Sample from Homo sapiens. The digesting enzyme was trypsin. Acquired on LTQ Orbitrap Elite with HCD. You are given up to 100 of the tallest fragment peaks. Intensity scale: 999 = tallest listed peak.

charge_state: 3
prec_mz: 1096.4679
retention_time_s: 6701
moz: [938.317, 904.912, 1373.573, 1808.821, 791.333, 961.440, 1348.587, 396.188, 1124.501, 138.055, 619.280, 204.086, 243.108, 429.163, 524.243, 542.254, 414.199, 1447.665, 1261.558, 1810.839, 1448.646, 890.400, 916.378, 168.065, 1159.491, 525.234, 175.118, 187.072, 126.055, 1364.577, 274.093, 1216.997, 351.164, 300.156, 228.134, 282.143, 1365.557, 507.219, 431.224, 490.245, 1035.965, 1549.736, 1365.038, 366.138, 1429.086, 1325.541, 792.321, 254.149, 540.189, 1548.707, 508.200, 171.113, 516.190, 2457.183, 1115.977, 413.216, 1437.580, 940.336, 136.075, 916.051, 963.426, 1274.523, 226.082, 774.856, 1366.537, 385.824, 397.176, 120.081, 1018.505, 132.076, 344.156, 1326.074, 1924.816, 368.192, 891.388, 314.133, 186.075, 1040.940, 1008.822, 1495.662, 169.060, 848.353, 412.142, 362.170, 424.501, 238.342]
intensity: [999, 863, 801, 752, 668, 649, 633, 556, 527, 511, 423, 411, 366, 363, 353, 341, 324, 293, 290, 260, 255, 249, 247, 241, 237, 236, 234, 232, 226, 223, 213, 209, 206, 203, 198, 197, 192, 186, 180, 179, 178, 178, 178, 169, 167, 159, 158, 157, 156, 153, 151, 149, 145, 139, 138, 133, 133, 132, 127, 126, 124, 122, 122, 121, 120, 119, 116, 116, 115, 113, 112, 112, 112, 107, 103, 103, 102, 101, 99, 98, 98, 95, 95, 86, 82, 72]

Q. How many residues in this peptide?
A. Length: 28 residues.

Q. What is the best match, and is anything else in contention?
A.
#1 EGLNQPTDDSC(+57.02)FDPYTVSHYAVGDEWER | secure

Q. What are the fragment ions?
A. imm. F at 120.081, imm. Y at 136.075, b2-H2O at 169.060, internal GL at 171.113, y1 at 175.118, b2 at 187.072, internal LN at 228.134, internal NQ at 243.108, b3-H2O at 282.143, b3 at 300.156, internal PTD at 314.133, internal PYT at 362.170, b4-H2O at 396.188, b4-NH3 at 397.176, internal GLNQ at 413.216, b4 at 414.199, internal PTDD at 429.163, y3 at 490.245, internal PTDDS at 516.190, b5-H2O at 524.243, b5-NH3 at 525.234, b5 at 542.254, y4 at 619.280, y13++ at 774.856, y6 at 791.333, y7 at 890.400, y15++ at 904.912, y8 at 961.440, y17++ at 1035.965, y18++ at 1115.977, y9 at 1124.501, y19++ at 1159.491, y20++ at 1216.997, y10 at 1261.558, y21++ at 1274.523, y11 at 1348.587, y23-H2O++ at 1364.577, y23++ at 1373.573, y24-NH3++ at 1429.086, y12 at 1447.665, y13 at 1548.707, y15 at 1808.821

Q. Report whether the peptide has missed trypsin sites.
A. None present.

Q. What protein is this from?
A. Fibronectin (FN1, P02751), residues 2287 to 2314.